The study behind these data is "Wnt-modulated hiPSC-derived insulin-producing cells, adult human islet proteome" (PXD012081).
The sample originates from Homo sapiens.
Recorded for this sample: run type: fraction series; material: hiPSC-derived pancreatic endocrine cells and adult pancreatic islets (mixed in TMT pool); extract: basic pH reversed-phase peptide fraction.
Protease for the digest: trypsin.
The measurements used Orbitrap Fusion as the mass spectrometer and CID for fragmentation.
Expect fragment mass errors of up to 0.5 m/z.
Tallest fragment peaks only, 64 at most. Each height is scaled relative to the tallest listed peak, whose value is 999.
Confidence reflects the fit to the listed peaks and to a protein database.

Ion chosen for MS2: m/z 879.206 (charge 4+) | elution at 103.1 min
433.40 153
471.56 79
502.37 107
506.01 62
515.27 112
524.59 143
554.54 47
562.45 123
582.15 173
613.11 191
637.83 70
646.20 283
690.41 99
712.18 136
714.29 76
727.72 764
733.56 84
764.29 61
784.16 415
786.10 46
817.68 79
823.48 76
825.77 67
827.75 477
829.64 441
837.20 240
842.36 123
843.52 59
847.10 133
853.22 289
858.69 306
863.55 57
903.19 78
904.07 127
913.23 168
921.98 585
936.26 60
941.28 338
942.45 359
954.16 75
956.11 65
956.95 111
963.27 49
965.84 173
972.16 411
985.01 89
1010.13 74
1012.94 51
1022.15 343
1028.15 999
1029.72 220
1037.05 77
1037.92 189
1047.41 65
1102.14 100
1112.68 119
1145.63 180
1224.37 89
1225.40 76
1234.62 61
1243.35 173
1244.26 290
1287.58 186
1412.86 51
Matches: {"(tmt)-QGSPDQVSPVSEMTSTSLYQDK(tmt)QEGK(tmt)": "high, 99%"}
Modifications: a TMT 6/10/11-plex tag on the N-terminus, a TMT 6/10/11-plex tag on K22 and a TMT 6/10/11-plex tag on K26 | Elemental formula: C141[13C]12H248N35[15N]3O53S | Calculated mass: 3512.7913 Da | Backbone bonds with an ion: 15 of 25 | Protein: Microtubule-associated protein 1B (MAP1B, P46821) | Protein positions: 1436-1461 | Measured neutral mass: 3512.795 Da | Order taken from the database: Q1-S3, P4-D5, P9-V10, S15-S17, Q20-D21, Q23-K26
Peak labels: 727.72 is y8^2, 921.98 is b16-H2O^2 or y12^2, 827.75 is b14-H2O^2 or y10^2, 829.64 is y18^3, 784.16 is y9^2, 972.16 is y13^2, 1022.15 is b18-H2O^2, 941.28 is b7, 858.69 is y19^3, 837.20 is b14^2, 1037.92 is y14^2, 1287.58 is y19^2, 1145.63 is y16^2, 582.15 is b4-NH3 or y6^2, 1243.35 is y18^2, 842.36 is b6, 1112.68 is b19^2, 502.37 is b3, 1102.14 is y15^2, 690.41 is y4, 1224.37 is b10, 714.29 is b5, 1225.40 is b10 13C, 1047.41 is y5, 843.52 is b6 13C, 1412.86 is b22^2